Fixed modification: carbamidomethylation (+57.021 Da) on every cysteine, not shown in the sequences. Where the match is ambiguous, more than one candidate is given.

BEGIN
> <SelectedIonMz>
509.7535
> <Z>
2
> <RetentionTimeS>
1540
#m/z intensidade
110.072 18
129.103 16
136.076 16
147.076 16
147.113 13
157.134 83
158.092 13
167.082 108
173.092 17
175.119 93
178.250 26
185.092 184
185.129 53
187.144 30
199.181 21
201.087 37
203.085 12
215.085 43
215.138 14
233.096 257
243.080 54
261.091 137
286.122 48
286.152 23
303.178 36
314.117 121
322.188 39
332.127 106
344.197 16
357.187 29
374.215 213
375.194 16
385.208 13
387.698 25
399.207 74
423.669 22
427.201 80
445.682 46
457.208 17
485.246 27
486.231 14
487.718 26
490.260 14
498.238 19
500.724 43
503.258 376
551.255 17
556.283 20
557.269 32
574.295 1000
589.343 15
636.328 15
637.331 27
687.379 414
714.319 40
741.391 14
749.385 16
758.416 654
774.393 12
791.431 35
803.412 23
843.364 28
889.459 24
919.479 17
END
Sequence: EMALAEAQR 99%
Modifications: none
Error: +1.1 ppm
Matched intensity: 78%
Bonds covered: 8 of 8
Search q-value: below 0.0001
Order not shown by the fragments: none
Fragment ions: 574.295: y5 | 758.416: y7 | 687.379: y6 | 503.258: y4 | 233.096: a2 | 374.215: y3 | 261.091: b2 | 314.117: b3-H2O | 332.127: b3 | 175.119: y1 | 157.134: internal AL-CO | 427.201: b4-H2O | 243.080: b2-H2O | 185.129: internal AL | 201.087: internal AE | 303.178: y2 | 557.269: y5-NH3 | 357.187: y3-NH3 | 485.246: y4-H2O | 889.459: y8 | 286.152: y2-NH3 | 556.283: y5-H2O | 498.238: b5-H2O | 173.092: internal AE-CO | 344.197: y6++ | 486.231: y4-NH3 | 741.391: y7-NH3 | 385.208: internal ALAE | 158.092: y1-NH3 | 203.085: internal MA

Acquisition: In terms of species, the sample is from Moorella thermoacetica ATCC 39073. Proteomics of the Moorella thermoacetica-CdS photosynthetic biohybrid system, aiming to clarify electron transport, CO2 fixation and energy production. Experimental condition: strain: ATCC 39073. The proteins had been digested by trypsin. Acquired on Orbitrap Fusion Lumos with HCD.